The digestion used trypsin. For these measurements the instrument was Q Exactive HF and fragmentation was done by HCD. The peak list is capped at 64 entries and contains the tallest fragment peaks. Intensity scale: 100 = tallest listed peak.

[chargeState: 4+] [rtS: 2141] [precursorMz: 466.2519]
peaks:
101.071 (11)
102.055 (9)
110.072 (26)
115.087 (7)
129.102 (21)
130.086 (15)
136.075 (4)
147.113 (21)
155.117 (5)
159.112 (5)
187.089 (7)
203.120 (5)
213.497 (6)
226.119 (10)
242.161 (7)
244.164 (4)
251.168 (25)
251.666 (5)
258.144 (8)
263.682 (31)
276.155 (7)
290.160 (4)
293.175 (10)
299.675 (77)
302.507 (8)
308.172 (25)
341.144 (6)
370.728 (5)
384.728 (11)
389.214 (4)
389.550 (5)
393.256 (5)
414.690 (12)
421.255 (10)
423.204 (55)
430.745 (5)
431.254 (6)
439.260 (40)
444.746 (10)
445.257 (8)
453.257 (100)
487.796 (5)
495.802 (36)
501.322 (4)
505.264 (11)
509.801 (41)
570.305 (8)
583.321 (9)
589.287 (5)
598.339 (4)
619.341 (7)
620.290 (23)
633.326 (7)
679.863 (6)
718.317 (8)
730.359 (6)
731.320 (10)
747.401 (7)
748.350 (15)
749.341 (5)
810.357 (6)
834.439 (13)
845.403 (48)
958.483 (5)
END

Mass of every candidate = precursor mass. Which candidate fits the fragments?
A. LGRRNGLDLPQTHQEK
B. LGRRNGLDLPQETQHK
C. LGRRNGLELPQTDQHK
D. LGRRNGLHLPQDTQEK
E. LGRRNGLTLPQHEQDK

The answer is D, LGRRNGLHLPQDTQEK. Looking at matched b and y ions, we get 4 for A, 3 for B, 3 for C, 11 for D and 3 for E.

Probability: 90%
Assigned peaks:
y1 +K	147.11
y2 +E	276.16
y4 +TQ	505.26
y5 +D	620.29
y6 +Q	748.35
y7 +P	845.40
y7++	423.20
y8 +L	958.48
y11++ +GLH	633.33
b4++	242.16
b12+++	453.26
y1-H2O	129.10
y1-NH3	130.09
y2-H2O	258.14
y6-NH3	731.32
y7-NH3++	414.69
int. GLH	308.17
int. PQD	341.14
int. GLHL	421.26
immonium Q	101.07
immonium E	102.06
immonium H	110.07